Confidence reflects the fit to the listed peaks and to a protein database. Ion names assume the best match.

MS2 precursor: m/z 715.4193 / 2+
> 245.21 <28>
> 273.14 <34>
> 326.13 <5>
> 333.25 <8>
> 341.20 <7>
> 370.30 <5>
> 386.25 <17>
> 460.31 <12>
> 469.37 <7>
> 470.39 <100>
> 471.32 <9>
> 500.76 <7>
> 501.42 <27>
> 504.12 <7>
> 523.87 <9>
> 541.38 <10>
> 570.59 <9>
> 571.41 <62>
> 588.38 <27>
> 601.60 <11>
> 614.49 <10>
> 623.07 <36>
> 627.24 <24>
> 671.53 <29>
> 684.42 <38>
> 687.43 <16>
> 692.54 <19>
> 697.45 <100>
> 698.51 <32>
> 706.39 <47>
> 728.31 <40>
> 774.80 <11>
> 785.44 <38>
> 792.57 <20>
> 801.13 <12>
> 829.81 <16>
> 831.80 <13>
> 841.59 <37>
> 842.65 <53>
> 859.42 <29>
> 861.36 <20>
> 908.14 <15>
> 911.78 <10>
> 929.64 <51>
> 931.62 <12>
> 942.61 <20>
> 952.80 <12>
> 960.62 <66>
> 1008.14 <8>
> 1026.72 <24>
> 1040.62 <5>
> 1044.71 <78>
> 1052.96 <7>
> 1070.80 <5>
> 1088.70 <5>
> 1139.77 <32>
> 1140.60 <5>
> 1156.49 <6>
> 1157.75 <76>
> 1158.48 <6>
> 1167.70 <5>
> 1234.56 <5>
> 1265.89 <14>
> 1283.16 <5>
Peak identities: y4 at 470.39, y5 +T at 571.41, y6 +L at 684.42, y7 +T at 785.44, y8 +G at 842.65, y9 +S at 929.64, y10 +D at 1044.71, y11 +L at 1157.75, b2 +[Delta:H(2)C(2)]-VF at 273.14, b3 +L at 386.25, b4 +D at 501.42, b5 +S at 588.38, b8 +GTL at 859.42, b9 +T at 960.62, y10-18 at 1026.72, y11-18^2 at 570.59, b8-18 at 841.59, b9-18 at 942.61, b10-17 at 1040.62, a2 at 245.21, p-18^2 at 706.39, y4 13C at 471.32
What it could be:
* [Delta:H(2)C(2)]-VFLDSGTLTPLLK: medium

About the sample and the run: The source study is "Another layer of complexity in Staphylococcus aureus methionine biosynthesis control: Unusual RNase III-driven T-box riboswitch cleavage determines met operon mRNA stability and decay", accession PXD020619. The sample derives from Staphylococcus aureus subsp. aureus str. Newman. Experimental condition: strain: Newman; material: cells; medium: chemically defined medium without methionine; treatment: methionine addition after methionine deprivation; dose: 10 mM methionine. The digestion used trypsin. Expect fragment mass errors of up to 0.5 m/z.